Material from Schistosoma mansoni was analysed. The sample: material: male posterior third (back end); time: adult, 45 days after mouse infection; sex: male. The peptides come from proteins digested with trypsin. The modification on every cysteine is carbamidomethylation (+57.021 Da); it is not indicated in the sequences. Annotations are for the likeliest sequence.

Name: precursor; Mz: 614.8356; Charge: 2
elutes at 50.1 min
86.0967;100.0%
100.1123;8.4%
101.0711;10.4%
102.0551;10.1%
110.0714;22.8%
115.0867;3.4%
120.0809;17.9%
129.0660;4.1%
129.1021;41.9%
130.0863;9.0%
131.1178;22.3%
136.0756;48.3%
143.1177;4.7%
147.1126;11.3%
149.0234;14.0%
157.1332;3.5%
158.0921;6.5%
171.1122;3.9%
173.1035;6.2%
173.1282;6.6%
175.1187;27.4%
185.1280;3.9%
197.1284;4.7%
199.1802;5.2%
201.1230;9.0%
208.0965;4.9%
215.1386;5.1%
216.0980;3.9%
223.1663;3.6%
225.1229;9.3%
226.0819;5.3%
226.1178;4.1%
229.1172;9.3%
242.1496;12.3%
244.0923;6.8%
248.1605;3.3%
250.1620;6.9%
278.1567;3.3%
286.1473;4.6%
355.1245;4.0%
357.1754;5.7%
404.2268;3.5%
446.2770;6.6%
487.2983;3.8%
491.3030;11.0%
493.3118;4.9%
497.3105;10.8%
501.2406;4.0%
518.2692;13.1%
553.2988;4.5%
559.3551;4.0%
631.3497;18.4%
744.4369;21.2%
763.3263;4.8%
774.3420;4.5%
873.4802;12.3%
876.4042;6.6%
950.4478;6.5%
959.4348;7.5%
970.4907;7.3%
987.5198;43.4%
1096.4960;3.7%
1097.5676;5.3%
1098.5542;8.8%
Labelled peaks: 175.12: y1 | 404.23: y3 | 518.27: y4 | 631.35: y5 | 744.44: y6 | 873.48: y7 | 987.52: y8 | 242.15: b2 | 158.09: y1-NH3 | 286.15: y2-NH3 | 501.24: y4-NH3 | 970.49: y8-NH3 | 1097.57: y9-H2O | 1098.55: y9-NH3 | 225.12: b2-NH3 | 216.10: internal-NT | 226.08: internal-NE-H2O | 244.09: internal-NE | 357.18: internal-NEL | 86.10: imm(L/I) | 101.07: imm(Q) | 102.06: imm(E)
Peptide: LQNELLNTQR, probability 0.99
Mass error: -0.4 ppm
Share of listed intensity explained: 48%
Bonds covered: 7 of 9
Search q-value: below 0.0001
Residues the ladder does not order: L1-Q2, T8-Q9